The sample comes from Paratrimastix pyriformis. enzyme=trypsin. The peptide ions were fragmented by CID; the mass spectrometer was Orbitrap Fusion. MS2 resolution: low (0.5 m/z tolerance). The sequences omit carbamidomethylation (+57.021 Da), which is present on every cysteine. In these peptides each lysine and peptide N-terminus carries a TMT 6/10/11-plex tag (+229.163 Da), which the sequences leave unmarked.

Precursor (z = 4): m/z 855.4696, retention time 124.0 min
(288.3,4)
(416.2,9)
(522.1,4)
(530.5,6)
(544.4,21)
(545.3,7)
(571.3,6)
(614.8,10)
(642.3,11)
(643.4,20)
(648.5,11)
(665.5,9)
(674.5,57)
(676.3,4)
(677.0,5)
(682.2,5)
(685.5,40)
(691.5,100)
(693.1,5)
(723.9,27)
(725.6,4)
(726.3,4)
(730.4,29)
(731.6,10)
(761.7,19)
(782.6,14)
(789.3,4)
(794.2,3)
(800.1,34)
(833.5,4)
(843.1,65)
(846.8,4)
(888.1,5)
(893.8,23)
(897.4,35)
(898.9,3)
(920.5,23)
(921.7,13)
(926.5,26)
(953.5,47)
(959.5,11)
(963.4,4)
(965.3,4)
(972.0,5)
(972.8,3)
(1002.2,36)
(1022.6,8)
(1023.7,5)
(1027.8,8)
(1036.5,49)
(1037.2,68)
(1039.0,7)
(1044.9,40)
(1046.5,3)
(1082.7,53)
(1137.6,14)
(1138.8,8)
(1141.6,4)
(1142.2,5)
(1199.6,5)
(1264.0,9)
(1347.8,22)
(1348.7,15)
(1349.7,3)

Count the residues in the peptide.
Peptide length = 22 residues.

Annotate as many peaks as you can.
288.3 y2 | 416.2 y3 | 530.5 b3++ | 544.4 y4 | 545.3 y4 iso1 | 643.4 y5 | 665.5 y11-H2O++ | 674.5 y11++ | 691.5 b11+++ | 723.9 b12+++ | 730.4 y6 | 731.6 y6 iso1 | 761.7 b13+++ | 782.6 b7++ | 789.3 y13++ | 800.1 b14+++ | 843.1 b15+++ | 897.4 b16+++ | 926.5 b17+++ | 959.5 b18+++ | 972.0 b10++ | 1002.2 b19+++ | 1022.6 y8 | 1023.7 y8 iso1 | 1027.8 b11-H2O++ | 1036.5 b11++ | 1044.9 b20+++ | 1082.7 b21+++ | 1137.6 y9 | 1264.0 b15++ | 1347.8 y11 | 1348.7 y11 iso1

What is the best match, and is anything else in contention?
{"KKDYEVLFMTEPIDEYSVQQLR": "very high, 99%"}